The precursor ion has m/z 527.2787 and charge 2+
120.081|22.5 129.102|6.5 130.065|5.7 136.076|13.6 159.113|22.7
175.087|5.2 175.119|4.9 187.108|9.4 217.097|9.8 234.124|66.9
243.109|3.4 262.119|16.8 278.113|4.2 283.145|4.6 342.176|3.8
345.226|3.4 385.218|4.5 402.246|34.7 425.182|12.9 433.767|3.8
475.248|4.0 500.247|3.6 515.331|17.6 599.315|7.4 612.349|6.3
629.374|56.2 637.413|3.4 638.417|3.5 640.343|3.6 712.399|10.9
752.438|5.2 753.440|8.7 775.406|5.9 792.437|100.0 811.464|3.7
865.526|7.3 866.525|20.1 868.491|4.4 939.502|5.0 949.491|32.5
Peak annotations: [(175.12, "y1"), (345.23, "y3"), (402.25, "y4"), (515.33, "y5"), (629.37, "y6"), (792.44, "y7"), (939.50, "y8"), (262.12, "b2"), (425.18, "b3"), (385.22, "y4-17"), (612.35, "y6-17"), (775.41, "y7-17"), (234.12, "a2"), (278.11, "internal YN"), (342.18, "internal NIGG"), (120.08, "imm. F"), (136.08, "imm. Y")]
Leading candidate: NFYNIGGIR (99%)
Molecular formula: C48H72N14O13
Calculated mass: 1052.5403 Da
Explained intensity: 67%
Organism: Cellulophaga lytica
Measured neutral mass: 1052.543 Da
Specificity: one end was not made by the enzyme
Residues whose order the peaks leave open: G7-I8

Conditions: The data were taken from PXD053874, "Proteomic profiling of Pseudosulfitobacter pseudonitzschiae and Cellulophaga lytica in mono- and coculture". The study covers Cellulophaga lytica and Pseudosulfitobacter pseudonitzschiae. Recorded for this sample: material: cells from agar colonies; medium: RMAR agar (1.2% agar). Proteins were cut into peptides with trypsin. Acquisition details: instrument Orbitrap Exploris 480, fragmentation HCD.